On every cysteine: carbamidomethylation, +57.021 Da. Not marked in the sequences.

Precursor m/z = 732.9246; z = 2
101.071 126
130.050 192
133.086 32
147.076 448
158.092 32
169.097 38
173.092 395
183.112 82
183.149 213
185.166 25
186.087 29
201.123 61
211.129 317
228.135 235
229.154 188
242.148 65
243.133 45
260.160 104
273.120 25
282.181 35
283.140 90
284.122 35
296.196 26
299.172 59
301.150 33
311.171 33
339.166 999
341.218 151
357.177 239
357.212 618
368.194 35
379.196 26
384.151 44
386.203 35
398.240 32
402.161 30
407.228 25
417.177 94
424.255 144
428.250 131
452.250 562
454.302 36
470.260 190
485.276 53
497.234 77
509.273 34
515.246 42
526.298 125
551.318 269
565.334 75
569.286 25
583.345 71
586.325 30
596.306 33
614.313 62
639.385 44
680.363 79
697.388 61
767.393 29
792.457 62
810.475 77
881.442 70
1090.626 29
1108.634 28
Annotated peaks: 147.08 y1 +Q, 260.16 y2 +L, 357.21 y3 +P, 428.25 y4 +A, 357.18 b3 +EVQ, 470.26 b4 +L, 583.35 b5 +I, 697.39 b6 +N, 810.48 b7 +I, 1108.63 b10 +INA, 130.05 y1-17, 242.15 y2-18, 243.13 y2-17, 339.17 b3-18, 452.25 b4-18, 565.33 b5-18, 680.36 b6-17, 792.46 b7-18, 1090.63 b10-18, 201.12 a2, 158.09 internal NA-28, 169.10 internal AP, 186.09 internal NA, 228.14 internal VQ, 282.18 internal APL, 283.14 internal NAP, 299.17 internal INA, 341.22 internal VQL, 454.30 internal VQLI, 101.07 imm. Q
Top candidate: EVQLINIINAPLQ (firm)
Modifications: none; Chemical formula: C66H113N17O20; Theoretical neutral mass: 1463.8348 Da; Error: -0.1 ppm; Matched intensity: 64%; Bond coverage: 9 of 12; Protein: Uncharacterized protein (LOC112291799, A0A2K1JIX3); Neutral mass: 1463.835 Da; Order taken from the database: E1-Q3, I8-N9

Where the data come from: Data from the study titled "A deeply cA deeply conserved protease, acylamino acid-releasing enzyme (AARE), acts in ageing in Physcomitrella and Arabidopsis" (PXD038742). Conditions of this sample: organism: Physcomitrella patens. The protease here was trypsin. Instrument for these spectra: Q Exactive.